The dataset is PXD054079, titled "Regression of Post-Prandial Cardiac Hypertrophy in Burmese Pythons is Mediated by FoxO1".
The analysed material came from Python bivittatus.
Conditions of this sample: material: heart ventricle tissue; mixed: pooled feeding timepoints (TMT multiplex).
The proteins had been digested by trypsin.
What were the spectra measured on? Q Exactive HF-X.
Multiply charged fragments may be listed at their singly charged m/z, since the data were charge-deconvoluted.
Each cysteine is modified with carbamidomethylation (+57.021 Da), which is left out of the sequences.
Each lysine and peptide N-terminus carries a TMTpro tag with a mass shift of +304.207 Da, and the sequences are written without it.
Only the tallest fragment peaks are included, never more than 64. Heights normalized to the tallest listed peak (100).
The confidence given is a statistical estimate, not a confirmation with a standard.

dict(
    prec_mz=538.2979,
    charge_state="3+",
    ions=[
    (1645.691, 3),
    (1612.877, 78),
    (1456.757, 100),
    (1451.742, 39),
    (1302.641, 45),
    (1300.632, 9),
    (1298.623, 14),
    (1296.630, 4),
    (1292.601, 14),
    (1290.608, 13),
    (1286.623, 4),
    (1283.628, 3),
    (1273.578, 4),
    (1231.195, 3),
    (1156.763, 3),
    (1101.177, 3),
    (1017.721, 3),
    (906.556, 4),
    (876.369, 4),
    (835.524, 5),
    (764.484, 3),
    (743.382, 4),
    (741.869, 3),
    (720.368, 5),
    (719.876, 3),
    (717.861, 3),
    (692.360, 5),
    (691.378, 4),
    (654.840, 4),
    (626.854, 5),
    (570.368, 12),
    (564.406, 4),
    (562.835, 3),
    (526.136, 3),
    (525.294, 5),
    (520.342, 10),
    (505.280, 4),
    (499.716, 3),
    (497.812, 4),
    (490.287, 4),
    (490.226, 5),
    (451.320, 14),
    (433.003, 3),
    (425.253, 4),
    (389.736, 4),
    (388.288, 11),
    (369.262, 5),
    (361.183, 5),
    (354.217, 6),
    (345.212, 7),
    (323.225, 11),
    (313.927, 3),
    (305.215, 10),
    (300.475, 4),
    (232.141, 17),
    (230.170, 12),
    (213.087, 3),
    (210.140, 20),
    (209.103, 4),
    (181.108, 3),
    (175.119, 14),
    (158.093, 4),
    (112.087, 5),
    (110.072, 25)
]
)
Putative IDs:
- KEQEEEGR (90%)
Elemental formula: C55[13C]14H115N15[15N]4O24
Error: +0.3 ppm
Bond coverage: 6 of 7
From protein: palmitoyl-CoA hydrolase (ACOT7, A0A9F2WJZ9)
Location: 125-132
Species: Python bivittatus
Fragment annotation: y1 (175.119), y2 (232.141), y3 (361.183), y4 (490.226), y7 (876.369), b1^2 (369.262), b3^2 (497.812), b5^2 (626.854), b6^2 (691.378), y1-NH3 (158.093), precursor (1612.877), immonium R-NH3 (112.087), whole tag (305.215)